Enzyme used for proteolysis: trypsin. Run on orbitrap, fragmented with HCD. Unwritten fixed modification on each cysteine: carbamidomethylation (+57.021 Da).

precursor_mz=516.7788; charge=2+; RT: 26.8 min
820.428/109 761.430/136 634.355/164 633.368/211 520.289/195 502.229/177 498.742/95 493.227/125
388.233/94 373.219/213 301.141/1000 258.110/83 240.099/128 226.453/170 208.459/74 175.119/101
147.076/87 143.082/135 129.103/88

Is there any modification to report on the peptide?
Nope.

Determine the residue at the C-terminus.
Arginine, symbol R.

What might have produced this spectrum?
AAEQLFPTR (99%)

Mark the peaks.
  373.219 y3+
  633.368 y5+
  520.289 y4+
  761.430 y6+
  143.082 b2+
  175.119 y1+

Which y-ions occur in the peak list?
y1, y3, y4, y5 and y6.

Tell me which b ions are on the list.
b2.

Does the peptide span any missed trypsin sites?
None were missed.

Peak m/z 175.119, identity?
The ion y1+ accounts for m/z 175.119: the last residue (R), charge 1+.